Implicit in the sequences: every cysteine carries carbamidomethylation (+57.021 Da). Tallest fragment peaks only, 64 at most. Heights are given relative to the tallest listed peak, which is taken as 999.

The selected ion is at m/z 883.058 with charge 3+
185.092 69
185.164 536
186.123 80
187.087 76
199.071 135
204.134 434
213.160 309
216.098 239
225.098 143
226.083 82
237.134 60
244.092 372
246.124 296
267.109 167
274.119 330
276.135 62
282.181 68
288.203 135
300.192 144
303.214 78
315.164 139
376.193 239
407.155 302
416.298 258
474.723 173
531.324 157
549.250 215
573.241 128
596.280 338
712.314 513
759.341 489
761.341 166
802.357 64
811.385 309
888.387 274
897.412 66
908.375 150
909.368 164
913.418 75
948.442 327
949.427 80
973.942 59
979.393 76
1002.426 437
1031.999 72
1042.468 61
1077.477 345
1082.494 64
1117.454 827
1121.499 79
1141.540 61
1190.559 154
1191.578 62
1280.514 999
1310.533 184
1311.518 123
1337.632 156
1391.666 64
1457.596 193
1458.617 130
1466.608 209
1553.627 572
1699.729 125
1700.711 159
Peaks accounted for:
186.123  y2-18
204.134  y2
216.098  a2
226.083  b2-18
244.092  b2
315.164  y3-18
407.155  b3
474.723  y8^2
549.250  y5
712.314  y6
811.385  y7
948.442  y8
979.393  b8
1077.477  y9
1190.559  y10
1310.533  b11
1337.632  y11
1457.596  b12
1699.729  b14
Putative peptide: NEYASHNYTTEFIEHVYSEEGK (99%)
PTMs: none; Monoisotopic mass: 2646.1510 Da; Explained intensity: 32%; Protein match: ATP-dependent 6-phosphofructokinase (DPMN_022614, A0A9D4NMT4); Protein's organism: Dreissena polymorpha; Measured neutral mass: 2646.152 Da
Apparently also in the isolation window: LVSWYDNEYGYSNR, charge 2, m/z 883.39; its peaks: b2 213.160, b3 300.192, y3 376.193, y5 596.280, y6 759.341, y7 888.387, y8 1002.426, y9 1117.454, y10 1280.514, y12 1553.627

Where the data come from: organism=Dreissena polymorpha. Digest: trypsin. Acquisition instrument: Q Exactive.